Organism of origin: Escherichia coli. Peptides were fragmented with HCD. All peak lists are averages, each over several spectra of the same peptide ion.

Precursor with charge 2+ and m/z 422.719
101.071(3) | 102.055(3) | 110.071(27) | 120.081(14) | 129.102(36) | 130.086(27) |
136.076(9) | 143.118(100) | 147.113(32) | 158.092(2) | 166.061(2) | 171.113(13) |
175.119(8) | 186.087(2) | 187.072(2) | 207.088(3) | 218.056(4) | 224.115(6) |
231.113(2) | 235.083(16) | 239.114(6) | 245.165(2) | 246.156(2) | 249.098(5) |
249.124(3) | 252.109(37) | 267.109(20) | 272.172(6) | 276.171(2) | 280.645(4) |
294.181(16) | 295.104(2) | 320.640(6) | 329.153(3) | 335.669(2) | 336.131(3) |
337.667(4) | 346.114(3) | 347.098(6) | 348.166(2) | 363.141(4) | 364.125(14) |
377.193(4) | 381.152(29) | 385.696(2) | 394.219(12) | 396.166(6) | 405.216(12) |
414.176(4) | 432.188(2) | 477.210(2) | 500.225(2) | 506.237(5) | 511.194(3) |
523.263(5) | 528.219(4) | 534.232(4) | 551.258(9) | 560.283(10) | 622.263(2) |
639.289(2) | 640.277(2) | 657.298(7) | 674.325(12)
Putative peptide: GLNHEFK (99%)
Explained intensity: 77% | Cleavages seen: 4 of 6 | Protein: Exoribonuclease 2 (rnb, P30850) | Stretches of unproven order: G1-L2, H4-E5
Matched peaks:
* 147.113 = y1
* 294.181 = y2
* 560.283 = y4
* 280.645 = y4^2+
* 674.325 = y5
* 337.667 = y5^2+
* 171.113 = b2
* 551.258 = b5
* 129.102 = y1-18
* 130.086 = y1-17
* 276.171 = y2-18
* 405.216 = y3-18
* 657.298 = y5-17
* 329.153 = y5-17^2+
* 385.696 = y6-17^2+
* 534.232 = b5-17
* 143.118 = a2
* 523.263 = a5
* 224.115 = NH-28 internal
* 239.114 = HE-28 internal
* 249.098 = HE-18 internal
* 252.109 = NH internal
* 267.109 = HE internal
* 363.141 = NHE-18 internal
* 381.152 = NHE internal
* 396.166 = HEF-18 internal
* 414.176 = HEF internal
* 528.219 = NHEF internal
* 102.055 = imm E
* 110.071 = imm H
* 120.081 = imm F